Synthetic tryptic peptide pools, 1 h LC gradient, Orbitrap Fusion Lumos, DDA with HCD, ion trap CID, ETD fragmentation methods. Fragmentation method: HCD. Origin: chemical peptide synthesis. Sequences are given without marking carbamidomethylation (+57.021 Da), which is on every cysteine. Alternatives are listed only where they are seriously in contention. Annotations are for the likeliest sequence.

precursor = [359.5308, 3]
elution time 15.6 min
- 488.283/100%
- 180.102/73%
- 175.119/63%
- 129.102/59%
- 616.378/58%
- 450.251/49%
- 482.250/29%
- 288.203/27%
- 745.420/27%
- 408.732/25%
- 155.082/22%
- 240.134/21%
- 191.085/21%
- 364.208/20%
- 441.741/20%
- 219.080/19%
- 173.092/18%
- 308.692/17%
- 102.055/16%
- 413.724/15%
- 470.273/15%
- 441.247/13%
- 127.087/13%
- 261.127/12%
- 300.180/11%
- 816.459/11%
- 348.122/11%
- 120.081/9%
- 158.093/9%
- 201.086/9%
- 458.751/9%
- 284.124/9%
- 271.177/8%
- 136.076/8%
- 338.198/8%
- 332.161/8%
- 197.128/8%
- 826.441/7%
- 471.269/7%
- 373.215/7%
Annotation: 175.12 is y1 +R | 288.20 is y2 +L | 488.28 is y4 +EA | 616.38 is y5 +K | 308.69 is y5²⁺ | 745.42 is y6 +E | 373.22 is y6²⁺ | 816.46 is y7 +A | 408.73 is y7²⁺ | 482.25 is y8²⁺ +M(ox) | 261.13 is b2 +IM(ox) | 332.16 is b3 +A | 158.09 is y1-NH3 | 271.18 is y2-NH3 | 470.27 is y4-H2O | 300.18 is y5-NH3²⁺ | 364.21 is y6-H2O²⁺ | 450.25 is y8-CH4SO²⁺ | 197.13 is b2-CH4SO | 338.20 is parent-CH4SO³⁺ | 173.09 is int. AE-CO | 191.09 is int. M(ox)A-CO | 201.09 is int. AE | 219.08 is int. M(ox)A | 348.12 is int. M(ox)AE | 102.06 is immonium E | 471.27 is y4-H2O 13C
Suggested sequence: IM(ox)AEKEALR
Certainty: 0.99
Formula: C45H81N13O15S; Theoretical neutral mass: 1075.5696 Da; Mass error: +0.9 ppm; Intensity explained: 69%; Cleavages seen: 7 of 8; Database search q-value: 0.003